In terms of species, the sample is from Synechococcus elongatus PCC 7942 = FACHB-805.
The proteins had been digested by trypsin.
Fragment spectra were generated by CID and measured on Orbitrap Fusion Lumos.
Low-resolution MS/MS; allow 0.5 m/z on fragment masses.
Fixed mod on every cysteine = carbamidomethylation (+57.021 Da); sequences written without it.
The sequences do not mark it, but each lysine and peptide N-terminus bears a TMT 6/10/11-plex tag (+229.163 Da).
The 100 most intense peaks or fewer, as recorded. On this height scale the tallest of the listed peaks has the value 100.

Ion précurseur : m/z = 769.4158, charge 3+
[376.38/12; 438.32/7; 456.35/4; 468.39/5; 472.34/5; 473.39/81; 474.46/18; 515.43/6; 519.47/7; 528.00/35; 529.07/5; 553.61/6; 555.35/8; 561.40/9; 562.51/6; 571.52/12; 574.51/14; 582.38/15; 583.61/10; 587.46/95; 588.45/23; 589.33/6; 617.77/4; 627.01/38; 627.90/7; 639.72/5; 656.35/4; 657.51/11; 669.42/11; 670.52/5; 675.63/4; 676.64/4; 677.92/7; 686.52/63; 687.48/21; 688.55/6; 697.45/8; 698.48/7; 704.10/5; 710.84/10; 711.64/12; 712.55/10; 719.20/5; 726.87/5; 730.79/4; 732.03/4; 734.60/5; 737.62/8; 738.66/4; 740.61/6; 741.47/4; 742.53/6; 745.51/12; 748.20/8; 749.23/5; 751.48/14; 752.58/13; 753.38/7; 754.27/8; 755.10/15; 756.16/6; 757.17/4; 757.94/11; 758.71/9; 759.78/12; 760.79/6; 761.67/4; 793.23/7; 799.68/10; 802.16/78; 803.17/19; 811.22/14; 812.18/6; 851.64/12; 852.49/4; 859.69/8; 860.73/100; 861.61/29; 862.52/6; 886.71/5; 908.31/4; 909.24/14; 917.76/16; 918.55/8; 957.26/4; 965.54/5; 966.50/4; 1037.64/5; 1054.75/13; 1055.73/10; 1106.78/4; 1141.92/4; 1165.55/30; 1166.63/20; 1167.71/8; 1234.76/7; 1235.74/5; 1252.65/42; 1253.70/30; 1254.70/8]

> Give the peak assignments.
{"376.38": "y1", "473.39": "y2", "587.46": "y3", "686.52": "y4", "799.68": "y5", "886.71": "y6", "1054.75": "y8", "528.00": "y8++", "571.52": "y9++", "561.40": "b3", "965.54": "b7", "1165.55": "b9", "1252.65": "b10", "627.01": "b10++", "710.84": "b12++", "811.22": "b14++", "860.73": "b15++", "917.76": "b16++", "456.35": "y2-NH3", "1037.64": "y8-NH3", "574.51": "b9-H2O++", "802.16": "b14-H2O++", "851.64": "b15-H2O++", "745.51": "b13-H2O++ or b5-H2O", "474.46": "y2 M+1", "588.45": "y3 M+1", "687.48": "y4 M+1", "966.50": "b7 M+1", "1055.73": "y8 M+1", "1166.63": "b9 M+1", "1253.70": "b10 M+1"}

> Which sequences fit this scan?
MTVSDSDSLSPASLVNPK
Probability: 99%

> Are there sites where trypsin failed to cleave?
No, none.

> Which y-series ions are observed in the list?
y1, y2, y3, y4, y5, y6, y8 and y9.

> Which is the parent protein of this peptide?
DNA-directed RNA polymerase subunit beta (rpoB, Q31N17), residues 340 to 357; it is shared, with other genes numbering 1.

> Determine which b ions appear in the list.
b3, b7, b9, b10, b12, b14, b15 and b16.